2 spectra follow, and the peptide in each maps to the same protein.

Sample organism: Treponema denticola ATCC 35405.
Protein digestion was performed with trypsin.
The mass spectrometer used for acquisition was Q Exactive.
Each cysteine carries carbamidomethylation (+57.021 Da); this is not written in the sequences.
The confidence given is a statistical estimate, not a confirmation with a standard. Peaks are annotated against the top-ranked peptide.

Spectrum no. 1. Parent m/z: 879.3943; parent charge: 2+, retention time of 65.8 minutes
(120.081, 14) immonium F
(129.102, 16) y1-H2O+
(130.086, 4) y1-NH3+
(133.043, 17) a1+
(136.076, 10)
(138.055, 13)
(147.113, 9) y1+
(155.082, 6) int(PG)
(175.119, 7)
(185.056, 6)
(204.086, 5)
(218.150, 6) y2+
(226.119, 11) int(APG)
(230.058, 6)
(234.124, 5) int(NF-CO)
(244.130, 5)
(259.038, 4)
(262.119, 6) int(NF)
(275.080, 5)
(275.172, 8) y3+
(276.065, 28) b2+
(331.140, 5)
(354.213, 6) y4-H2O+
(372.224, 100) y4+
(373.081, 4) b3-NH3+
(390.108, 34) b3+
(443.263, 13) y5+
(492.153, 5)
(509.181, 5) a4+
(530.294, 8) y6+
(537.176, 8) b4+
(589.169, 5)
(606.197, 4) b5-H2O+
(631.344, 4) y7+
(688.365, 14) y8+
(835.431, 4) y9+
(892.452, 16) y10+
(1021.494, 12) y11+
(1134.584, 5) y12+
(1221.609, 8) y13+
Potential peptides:
1. CDNFSIEGFGTSAPGAK (99%)

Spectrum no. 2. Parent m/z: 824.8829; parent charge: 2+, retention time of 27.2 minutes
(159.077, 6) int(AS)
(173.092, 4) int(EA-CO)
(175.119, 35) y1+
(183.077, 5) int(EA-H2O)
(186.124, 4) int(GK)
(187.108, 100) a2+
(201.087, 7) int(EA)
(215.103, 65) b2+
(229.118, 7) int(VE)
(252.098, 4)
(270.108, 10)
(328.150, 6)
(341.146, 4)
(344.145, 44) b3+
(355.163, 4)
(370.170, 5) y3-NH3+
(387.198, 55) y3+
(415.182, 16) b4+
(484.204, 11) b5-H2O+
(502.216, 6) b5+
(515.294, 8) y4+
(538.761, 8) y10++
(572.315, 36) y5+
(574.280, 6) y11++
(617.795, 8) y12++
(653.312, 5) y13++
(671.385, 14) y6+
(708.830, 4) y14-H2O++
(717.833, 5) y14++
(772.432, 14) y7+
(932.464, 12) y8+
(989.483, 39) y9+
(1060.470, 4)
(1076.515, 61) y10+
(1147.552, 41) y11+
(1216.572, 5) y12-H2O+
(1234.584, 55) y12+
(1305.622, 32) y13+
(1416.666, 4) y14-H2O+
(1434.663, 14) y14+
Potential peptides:
1. DVEASASGCTVGKPDR (99%)

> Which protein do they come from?
Transketolase (tkt, Q73N48).

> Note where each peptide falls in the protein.
DVEASASGCTVGKPDR (546-561), CDNFSIEGFGTSAPGAK (640-656).

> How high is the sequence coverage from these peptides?
Residue count: 33 covered of 675 total (5%).